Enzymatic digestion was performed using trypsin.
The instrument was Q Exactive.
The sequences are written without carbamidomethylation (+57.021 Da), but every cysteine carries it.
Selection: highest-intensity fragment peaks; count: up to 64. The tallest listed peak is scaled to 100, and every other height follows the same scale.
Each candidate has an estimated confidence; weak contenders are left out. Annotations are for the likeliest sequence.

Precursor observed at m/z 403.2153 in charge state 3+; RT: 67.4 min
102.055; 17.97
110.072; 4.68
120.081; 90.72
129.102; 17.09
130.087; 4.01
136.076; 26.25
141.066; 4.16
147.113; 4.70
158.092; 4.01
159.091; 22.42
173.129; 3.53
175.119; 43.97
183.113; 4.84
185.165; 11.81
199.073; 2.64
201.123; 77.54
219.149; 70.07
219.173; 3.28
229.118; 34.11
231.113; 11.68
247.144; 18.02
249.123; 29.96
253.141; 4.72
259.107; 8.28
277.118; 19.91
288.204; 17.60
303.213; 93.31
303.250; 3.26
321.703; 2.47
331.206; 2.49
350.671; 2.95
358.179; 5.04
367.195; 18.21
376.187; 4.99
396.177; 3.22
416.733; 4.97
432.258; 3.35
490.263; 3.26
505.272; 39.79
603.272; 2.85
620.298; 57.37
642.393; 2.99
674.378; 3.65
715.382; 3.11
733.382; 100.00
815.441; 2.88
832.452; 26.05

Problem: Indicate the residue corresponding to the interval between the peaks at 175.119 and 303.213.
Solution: The residue matching the gap of 128.094 is lysine (K), residue mass 128.095.

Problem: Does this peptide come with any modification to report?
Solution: No, there is none to report.

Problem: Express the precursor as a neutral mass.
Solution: First m/z − 1.00728, then × 3: 1206.624 Da.

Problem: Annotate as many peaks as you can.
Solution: immonium E 102.06; immonium F 120.08; y1-NH3 158.09; y1 175.12; a2 201.12; internal FV-CO 219.15; b2 229.12; internal FV 247.14; internal EF-CO 249.12; y4++ 253.14; internal EF-H2O 259.11; internal EF 277.12; y2 303.21; b3-H2O 358.18; y6++ 367.20; b3 376.19; y7++ 416.73; y8++ 490.26; y4 505.27; y5-NH3 603.27; y5 620.30; y6 733.38; y7 832.45

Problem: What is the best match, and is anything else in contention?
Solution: VEFVLDSDKR
Confidence: very high, 99%
Close rivals: none

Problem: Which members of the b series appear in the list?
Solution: b2 and b3.

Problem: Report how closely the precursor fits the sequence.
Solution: Compared with the calculated m/z (403.2154), the error amounts to -0.3 ppm.

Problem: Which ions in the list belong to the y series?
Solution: y1, y2, y4, y5, y6, y7 and y8.